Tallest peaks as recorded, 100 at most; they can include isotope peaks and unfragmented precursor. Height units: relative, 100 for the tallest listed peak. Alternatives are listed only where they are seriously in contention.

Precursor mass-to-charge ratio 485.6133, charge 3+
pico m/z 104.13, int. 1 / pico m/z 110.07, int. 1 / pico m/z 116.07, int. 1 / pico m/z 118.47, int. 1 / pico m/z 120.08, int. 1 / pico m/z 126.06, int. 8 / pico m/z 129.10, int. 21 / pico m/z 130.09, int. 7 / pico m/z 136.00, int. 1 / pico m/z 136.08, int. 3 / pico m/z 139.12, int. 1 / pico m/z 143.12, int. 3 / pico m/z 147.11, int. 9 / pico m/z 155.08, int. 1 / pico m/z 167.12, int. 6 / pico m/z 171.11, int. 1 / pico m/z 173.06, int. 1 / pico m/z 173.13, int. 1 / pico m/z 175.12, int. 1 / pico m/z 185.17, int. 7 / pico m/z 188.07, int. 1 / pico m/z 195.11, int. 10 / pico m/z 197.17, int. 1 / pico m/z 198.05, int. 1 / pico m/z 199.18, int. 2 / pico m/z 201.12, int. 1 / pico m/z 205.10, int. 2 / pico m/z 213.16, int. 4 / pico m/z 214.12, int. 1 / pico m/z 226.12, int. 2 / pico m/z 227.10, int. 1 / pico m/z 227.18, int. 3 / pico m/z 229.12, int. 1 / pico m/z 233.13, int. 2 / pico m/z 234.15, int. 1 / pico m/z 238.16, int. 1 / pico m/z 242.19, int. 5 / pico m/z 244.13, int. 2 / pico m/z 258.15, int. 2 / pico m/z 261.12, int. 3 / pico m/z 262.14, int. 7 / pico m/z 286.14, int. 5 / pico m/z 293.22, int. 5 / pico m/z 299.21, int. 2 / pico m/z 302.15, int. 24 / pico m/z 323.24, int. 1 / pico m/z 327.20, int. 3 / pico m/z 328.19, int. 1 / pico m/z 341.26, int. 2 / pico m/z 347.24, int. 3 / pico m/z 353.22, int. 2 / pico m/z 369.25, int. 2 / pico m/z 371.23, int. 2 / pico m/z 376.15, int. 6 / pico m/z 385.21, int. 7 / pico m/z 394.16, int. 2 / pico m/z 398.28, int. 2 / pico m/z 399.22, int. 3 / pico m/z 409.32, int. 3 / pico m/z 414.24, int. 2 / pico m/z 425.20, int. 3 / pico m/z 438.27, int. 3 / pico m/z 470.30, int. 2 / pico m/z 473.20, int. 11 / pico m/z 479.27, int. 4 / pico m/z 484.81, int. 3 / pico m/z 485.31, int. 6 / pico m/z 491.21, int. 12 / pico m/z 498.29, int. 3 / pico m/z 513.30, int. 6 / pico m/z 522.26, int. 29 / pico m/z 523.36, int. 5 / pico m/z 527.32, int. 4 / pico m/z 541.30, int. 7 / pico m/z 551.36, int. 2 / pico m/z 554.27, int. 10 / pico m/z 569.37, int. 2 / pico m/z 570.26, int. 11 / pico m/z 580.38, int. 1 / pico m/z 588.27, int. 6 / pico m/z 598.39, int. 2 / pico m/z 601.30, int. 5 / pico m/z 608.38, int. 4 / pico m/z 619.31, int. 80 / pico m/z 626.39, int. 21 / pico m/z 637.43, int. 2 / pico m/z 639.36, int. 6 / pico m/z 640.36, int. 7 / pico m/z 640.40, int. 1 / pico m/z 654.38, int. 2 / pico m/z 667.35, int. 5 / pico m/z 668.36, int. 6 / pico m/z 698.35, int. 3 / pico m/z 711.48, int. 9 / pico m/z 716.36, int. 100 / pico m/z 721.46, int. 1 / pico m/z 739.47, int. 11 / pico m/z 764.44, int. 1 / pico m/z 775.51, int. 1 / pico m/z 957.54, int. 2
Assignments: 716.36 is y6 | 619.31 is y5 | 522.26 is y4 | 129.10 is y1-H2O | 626.39 is b6 | 739.47 is b7 | 570.26 is int PPPYD | 473.20 is int PPYD | 195.11 is int PP | 711.48 is a7 | 147.11 is y1 | 262.14 is y2 | 130.09 is y1-NH3 | 185.17 is int VL-CO | 385.21 is int VLDG | 376.15 is int PYD | 167.12 is int PP-CO | 286.14 is int LDG | 242.19 is b2 | 601.30 is y5-H2O | 608.38 is b6-H2O | 213.16 is int VL | 399.22 is int LDGI | 143.12 is int GI-CO | 698.35 is y6-H2O | 136.08 is Imm-Y | 425.20 is y3 | 261.12 is int PY | 569.37 is b5 | 244.13 is y2-H2O | 341.26 is b3 | 233.13 is int PY-CO | 598.39 is a6 | 551.36 is b5-H2O | 721.46 is b7-H2O | 229.12 is int LD | 328.19 is int VLD | 323.24 is b3-H2O | 201.12 is int LD-CO | 173.06 is int DG | 171.11 is int GI
Best match: LKVLDGIPPPYDK
Match probability: 99%
Modified residues: none; Monoisotopic mass: 1453.8181 Da; Mass error: +0.0 ppm; Matched intensity: 68%; Bonds covered: 10 of 12; Measured neutral mass: 1453.818 Da

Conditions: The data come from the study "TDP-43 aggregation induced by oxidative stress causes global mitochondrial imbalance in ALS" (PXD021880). Origin (species): Mus musculus. The peptides come from proteins digested with trypsin. Spectrometer: Q Exactive HF. Note that fragments of known charge are reported as if singly charged.